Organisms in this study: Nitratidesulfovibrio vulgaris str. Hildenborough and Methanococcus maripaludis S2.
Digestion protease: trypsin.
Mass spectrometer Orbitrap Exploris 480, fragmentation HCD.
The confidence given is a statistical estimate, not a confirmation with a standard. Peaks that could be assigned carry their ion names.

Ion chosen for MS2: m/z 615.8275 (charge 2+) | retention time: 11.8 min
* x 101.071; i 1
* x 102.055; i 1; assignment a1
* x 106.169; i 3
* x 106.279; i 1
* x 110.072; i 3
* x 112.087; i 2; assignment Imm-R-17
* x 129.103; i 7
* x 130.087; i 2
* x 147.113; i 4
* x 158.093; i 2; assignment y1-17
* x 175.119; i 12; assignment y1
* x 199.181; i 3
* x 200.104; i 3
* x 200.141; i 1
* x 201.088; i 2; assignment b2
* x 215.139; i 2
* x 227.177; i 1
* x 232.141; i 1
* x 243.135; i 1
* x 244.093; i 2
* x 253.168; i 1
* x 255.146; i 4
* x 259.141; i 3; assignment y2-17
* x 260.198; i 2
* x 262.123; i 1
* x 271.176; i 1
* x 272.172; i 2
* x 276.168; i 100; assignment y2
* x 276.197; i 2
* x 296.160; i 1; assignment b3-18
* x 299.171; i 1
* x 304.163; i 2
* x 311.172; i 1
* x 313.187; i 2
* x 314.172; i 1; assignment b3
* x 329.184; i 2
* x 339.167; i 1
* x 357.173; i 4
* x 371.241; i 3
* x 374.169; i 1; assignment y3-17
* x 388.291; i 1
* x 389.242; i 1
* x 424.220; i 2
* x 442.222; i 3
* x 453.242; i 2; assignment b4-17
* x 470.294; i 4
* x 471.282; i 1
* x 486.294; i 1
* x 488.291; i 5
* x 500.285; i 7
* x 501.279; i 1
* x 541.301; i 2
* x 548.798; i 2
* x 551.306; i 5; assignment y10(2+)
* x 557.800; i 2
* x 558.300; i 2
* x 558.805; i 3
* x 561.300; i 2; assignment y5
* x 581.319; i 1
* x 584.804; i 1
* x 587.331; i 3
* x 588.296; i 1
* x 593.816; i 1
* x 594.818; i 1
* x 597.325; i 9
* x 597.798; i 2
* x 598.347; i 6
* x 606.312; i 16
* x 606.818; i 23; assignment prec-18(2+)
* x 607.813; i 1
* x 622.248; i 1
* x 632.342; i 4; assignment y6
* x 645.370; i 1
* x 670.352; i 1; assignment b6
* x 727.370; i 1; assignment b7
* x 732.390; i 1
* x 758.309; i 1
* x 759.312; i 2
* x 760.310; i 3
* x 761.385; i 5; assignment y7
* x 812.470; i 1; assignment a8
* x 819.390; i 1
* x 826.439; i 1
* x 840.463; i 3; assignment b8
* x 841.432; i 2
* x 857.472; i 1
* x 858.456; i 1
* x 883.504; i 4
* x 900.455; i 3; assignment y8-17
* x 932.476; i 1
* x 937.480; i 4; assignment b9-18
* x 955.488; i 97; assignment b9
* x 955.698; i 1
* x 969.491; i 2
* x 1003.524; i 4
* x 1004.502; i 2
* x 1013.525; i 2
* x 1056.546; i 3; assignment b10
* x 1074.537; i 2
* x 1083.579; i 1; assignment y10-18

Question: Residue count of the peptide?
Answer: A total of 11 residues.

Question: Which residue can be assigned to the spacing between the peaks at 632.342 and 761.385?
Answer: The distance between the peaks is 129.043, which fits the residue mass of glutamate (E), 129.043.

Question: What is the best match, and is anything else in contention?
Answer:
  EAIREAGIDTR (very strong, 99%)